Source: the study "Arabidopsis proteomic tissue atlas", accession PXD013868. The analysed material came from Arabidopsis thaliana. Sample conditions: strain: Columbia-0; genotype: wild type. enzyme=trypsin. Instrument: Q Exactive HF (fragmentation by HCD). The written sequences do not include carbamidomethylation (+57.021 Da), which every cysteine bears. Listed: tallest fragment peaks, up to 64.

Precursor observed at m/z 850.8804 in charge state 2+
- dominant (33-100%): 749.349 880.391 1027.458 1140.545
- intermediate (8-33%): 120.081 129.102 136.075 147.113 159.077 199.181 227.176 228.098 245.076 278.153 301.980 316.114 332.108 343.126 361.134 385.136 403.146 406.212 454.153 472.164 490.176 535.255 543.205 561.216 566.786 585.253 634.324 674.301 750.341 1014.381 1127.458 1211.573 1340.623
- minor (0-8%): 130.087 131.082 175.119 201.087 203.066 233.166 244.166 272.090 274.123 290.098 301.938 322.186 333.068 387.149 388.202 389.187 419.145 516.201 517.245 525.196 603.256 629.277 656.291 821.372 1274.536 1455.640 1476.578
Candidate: ASSDEALFMDVEQMK (99%)
Modifications: none; Monoisotopic mass: 1699.7433 Da; Precursor error: +1.7 ppm; Explained intensity: 76%; Backbone bonds with an ion: 13 of 14; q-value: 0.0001; Order taken from the database: A1-S2
Fragment annotation: immonium F at 120.081; y1-H2O at 129.102; y1-NH3 at 130.087; a2 at 131.082; y1 at 147.113; b2 at 159.077; internal EA at 201.087; internal SD at 203.066; b3-H2O at 228.098; internal DE at 245.076; internal SSD-H2O at 272.090; y2 at 278.153; internal SSD at 290.098; internal DEA at 316.114; internal SDE at 332.108; b4-H2O at 343.126; b4 at 361.134; y3-H2O at 388.202; y3-NH3 at 389.187; internal SDEA at 403.146; y3 at 406.212; b5-H2O at 472.164; b5 at 490.176; y4-H2O at 517.245; y4 at 535.255; b6-H2O at 543.205; b6 at 561.216; y5 at 634.324; b7-H2O at 656.291; b7 at 674.301; y6 at 749.349; b8 at 821.372; y7 at 880.391; y8 at 1027.458; y9 at 1140.545; y10 at 1211.573; y11 at 1340.623; y12 at 1455.640